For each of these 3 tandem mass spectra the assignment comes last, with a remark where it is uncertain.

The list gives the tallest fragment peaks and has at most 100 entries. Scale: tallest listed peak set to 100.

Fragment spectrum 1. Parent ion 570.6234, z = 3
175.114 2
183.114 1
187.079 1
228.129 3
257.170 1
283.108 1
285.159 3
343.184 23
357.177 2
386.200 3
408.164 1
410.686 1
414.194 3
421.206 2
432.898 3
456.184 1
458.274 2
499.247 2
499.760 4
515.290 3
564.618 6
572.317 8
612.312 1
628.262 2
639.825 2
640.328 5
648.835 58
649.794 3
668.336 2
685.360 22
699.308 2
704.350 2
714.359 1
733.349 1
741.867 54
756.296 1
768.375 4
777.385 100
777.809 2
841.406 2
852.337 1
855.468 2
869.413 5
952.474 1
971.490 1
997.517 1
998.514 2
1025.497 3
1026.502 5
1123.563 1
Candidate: GVAGEP[Oxidation]GRDGLP[Oxidation]GGP[Oxidation]GLR (likely)
What each peak is:
285.159	b4
343.184	y7^2
357.177	int VAGE
386.200	a5
414.194	b5
458.274	y4
515.290	y5
564.618	p-H2O^3
572.317	y6
612.312	int P[Oxidation]GRDGL
639.825	y13-H2O^2
640.328	y13-NH3^2
648.835	y13^2
668.336	y7-NH3
685.360	y7
704.350	y14-H2O^2
733.349	y15-NH3^2
741.867	y15^2
768.375	b17^2
777.385	y16^2
855.468	y9
952.474	y10-H2O
997.517	a11
1025.497	b11

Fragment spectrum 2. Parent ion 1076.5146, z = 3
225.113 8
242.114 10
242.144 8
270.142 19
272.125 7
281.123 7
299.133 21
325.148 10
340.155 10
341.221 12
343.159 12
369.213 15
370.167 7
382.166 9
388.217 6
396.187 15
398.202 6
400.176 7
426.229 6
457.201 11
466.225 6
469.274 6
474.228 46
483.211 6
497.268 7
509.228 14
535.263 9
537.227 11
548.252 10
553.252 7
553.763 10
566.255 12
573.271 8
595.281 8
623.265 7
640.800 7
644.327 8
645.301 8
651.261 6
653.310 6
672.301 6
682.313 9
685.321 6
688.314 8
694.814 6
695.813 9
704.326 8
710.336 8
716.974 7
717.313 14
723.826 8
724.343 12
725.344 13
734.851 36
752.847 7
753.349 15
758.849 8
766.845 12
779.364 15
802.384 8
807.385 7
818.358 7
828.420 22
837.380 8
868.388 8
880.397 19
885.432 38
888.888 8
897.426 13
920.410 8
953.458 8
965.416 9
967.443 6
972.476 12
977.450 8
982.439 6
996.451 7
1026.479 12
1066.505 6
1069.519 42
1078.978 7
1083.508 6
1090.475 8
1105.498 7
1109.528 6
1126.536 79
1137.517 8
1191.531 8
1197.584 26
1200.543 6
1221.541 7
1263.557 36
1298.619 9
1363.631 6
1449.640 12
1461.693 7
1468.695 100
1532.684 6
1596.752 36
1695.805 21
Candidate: GPSGPP[Oxidation]GPDGNKGEP[Oxidation]GVVGAP[Oxidation]GTAGPSGPSGLP[Oxidation]GER (likely)
What each peak is:
242.114	b3
270.142	int P[Oxidation]GV
272.125	int P[Oxidation]GT
281.123	b4-H2O
299.133	b4
325.148	int GPP[Oxidation]G
343.159	int AP[Oxidation]GT
369.213	int P[Oxidation]GVV
396.187	b5
400.176	int P[Oxidation]GTAG
426.229	int P[Oxidation]GVVG
457.201	y4-NH3
474.228	y4
483.211	int PSGPSG
497.268	int P[Oxidation]GVVGA
509.228	b6
535.263	y11^2
537.227	int PP[Oxidation]GPDG
548.252	b7-H2O
566.255	b7
623.265	b14-H2O^2
640.800	y14-H2O^2
644.327	y6
645.301	b8-H2O
717.313	b16^2
734.851	y16^2
766.845	b17^2
807.385	b18-H2O^2
828.420	y8
868.388	y9-NH3
880.397	b20^2
885.432	y9
972.476	y10
1069.519	y11
1109.528	y12-NH3
1126.536	y12
1191.531	b28-H2O^2
1197.584	y13
1200.543	b28^2
1263.557	b14
1298.619	y14
1468.695	y16
1532.684	b17
1596.752	y18
1695.805	y19

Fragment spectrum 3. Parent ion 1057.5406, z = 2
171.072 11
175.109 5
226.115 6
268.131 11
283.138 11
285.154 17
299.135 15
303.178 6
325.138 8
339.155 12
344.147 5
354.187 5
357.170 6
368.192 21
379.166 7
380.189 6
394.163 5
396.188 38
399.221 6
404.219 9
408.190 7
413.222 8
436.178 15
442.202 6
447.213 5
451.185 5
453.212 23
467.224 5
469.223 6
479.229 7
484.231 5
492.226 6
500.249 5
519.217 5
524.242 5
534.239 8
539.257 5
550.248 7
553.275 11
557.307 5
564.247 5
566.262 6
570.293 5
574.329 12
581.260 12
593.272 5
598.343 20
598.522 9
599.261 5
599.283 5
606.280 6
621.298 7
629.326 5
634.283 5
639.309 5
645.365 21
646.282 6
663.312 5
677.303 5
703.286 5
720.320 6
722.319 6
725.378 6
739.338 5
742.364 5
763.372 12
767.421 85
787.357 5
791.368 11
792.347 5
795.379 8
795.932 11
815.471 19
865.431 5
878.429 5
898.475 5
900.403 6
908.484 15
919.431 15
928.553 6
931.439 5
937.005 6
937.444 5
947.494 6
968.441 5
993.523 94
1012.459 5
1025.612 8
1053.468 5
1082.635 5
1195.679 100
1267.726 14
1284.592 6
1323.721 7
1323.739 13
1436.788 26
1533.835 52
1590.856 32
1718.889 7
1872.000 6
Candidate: GAP[Oxidation]GPQGPP[Oxidation]GAP[Oxidation]GPLGIAGLTGAR (likely)
What each peak is:
171.072	int P[Oxidation]G
226.115	int PQ
268.131	int P[Oxidation]GP
283.138	int GPQ
299.135	b4
303.178	y3
368.192	a5
380.189	int PQGP
396.188	b5
404.219	y4
453.212	int P[Oxidation]GPQG
524.242	b6
553.275	a7
557.307	y6-NH3
564.247	b7-NH3
574.329	y6
581.260	b7
598.343	y13^2
645.365	y7
763.372	a9
767.421	y17^2
791.368	b9
795.932	y18^2
815.471	y9
908.484	y20^2
919.431	b11
928.553	y10
937.005	y21^2
993.523	y22^2
1025.612	y11
1082.635	y12
1195.679	y13
1323.739	y15
1436.788	y16
1533.835	y17
1590.856	y18
1718.889	y19

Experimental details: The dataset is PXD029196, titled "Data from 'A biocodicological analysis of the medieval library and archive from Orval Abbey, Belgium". Source species: Bos taurus. Conditions of this sample: material: parchment collagen (eraser crumbs); extract: triboelectric eraser extraction of collagen. For digestion, trypsin was used. The data come from maXis.